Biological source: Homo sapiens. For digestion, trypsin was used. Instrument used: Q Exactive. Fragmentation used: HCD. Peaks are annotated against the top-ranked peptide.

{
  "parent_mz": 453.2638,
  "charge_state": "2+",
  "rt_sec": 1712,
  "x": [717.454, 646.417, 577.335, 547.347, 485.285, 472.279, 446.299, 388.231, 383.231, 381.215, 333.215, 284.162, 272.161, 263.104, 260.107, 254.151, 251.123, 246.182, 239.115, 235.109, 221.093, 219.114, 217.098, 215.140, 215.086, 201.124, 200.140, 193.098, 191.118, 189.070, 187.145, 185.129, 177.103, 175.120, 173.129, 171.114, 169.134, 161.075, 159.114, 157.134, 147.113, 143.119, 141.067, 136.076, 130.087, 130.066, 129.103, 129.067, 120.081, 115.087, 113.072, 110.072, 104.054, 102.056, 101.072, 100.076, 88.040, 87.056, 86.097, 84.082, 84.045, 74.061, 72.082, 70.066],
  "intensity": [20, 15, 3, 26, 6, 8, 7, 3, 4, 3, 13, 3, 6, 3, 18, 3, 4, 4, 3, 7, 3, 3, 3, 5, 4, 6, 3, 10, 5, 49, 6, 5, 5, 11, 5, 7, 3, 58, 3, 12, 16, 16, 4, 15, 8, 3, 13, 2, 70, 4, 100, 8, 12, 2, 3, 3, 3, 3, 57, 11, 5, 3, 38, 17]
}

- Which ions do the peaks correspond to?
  [(72.08, "V immonium"), (74.06, "T immonium"), (84.08, "K-NH3 immonium"), (86.10, "L/I immonium"), (104.05, "M immonium"), (129.10, "y1-H2O"), (130.09, "y1-NH3"), (143.12, "int AV-CO"), (147.11, "y1"), (161.08, "a2"), (171.11, "int AV"), (173.13, "int VT-CO"), (189.07, "b2"), (201.12, "int VT"), (215.14, "y4-NH3²⁺"), (246.18, "y2"), (254.15, "int AVT-H2O"), (260.11, "b3"), (272.16, "int AVT"), (333.22, "y3"), (446.30, "y4"), (547.35, "y5"), (646.42, "y6"), (717.45, "y7")]

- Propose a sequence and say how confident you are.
  GMAVTISVK
Probability: 0.99

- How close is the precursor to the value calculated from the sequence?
  Theory gives m/z 453.2599; the error is then +8.7 ppm.

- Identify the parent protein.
  Interleukin-18 (IL18, Q14116), residues 95 to 103.

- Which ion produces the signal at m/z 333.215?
  The ion y3 gives the peak at m/z 333.215; it corresponds to the last 3 residues (SVK), charge 1+.